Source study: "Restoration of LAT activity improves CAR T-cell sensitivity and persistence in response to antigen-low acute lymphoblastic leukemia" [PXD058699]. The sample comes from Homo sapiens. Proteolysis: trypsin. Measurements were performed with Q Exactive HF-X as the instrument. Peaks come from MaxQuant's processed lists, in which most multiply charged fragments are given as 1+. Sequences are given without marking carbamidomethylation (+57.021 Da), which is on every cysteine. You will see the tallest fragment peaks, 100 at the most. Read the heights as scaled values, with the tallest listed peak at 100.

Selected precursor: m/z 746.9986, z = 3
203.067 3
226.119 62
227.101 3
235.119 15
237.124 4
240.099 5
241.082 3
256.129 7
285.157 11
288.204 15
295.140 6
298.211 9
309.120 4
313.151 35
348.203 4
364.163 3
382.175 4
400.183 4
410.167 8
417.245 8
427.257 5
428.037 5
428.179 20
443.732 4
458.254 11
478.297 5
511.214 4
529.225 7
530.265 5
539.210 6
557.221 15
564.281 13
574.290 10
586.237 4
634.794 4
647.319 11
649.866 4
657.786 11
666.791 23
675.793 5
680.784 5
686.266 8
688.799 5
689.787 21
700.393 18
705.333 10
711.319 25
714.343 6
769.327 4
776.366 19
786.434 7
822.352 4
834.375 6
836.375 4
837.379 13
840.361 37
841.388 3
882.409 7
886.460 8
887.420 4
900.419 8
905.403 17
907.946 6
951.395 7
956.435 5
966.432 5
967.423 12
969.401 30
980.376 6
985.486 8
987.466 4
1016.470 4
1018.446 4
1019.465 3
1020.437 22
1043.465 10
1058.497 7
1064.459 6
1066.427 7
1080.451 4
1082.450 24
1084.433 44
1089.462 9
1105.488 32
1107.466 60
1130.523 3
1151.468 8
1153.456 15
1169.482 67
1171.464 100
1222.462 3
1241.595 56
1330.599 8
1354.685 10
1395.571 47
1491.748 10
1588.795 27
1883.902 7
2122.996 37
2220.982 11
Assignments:
* 240.099 = b2-H2O
* 241.082 = b2-NH3
* 443.732 = y8++
* 458.254 = y3
* 700.393 = y6
* 714.343 = parent-H3PO4+++
* 886.460 = y8
* 900.419 = b8-H3PO4
* 907.946 = y16++
* 1241.595 = y11
* 1354.685 = y12
* 1491.748 = y13
* 1588.795 = y14
* 1883.902 = y17-H3PO4
Shortlist:
1. EQS[Phospho]PEPHLPEEGEGGKPWR	90%
PTMs: phosphorylation on S3 | Monoisotopic mass: 2237.9743 Da | Mass error: -0.1 ppm | Bond coverage: 8 of 18 | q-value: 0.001 | From protein: Zinc finger protein 691 (ZNF691, Q5VV52) | Position in protein: 37-55 | Neutral mass: 2237.974 Da | Order not shown by the fragments: E1-S3, P4-E5, P9-E11, G12-E13, G14-K16, P17-R19